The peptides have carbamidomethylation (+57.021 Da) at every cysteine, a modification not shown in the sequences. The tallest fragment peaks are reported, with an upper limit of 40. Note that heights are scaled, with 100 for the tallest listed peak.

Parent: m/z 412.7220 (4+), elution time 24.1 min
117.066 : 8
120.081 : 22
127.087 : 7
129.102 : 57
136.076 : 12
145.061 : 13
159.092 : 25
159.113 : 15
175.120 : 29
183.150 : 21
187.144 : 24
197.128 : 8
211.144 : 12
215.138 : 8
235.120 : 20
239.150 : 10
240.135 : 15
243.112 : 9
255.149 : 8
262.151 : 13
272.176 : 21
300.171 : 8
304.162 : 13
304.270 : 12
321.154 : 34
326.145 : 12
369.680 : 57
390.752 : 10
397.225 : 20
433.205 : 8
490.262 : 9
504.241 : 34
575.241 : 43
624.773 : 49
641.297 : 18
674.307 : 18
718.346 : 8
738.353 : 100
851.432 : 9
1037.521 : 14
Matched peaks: 117.07 is a2, 145.06 is b2, 159.09 is immonium W, 175.12 is y1, 183.15 is internal-PI-CO, 211.14 is internal-PI, 235.12 is internal-PH, 272.18 is internal-IW-CO, 300.17 is internal-IW, 304.16 is y2, 321.15 is y5(2+), 369.68 is y6(2+), 397.23 is internal-PIW, 433.21 is y3, 504.24 is y4, 641.30 is y5, 738.35 is y6, 851.43 is y7, 1037.52 is y8
Possible peptides: {"SGQKPIWIPHAEER": "99%"}
Modified residues: none
Explained intensity: 56%
Cleavages seen: 9 of 13

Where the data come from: The sample derives from Toxoplasma gondii GT1. Experimental condition: material: tachyzoites. Digestion was done with trypsin. Measured on Q Exactive.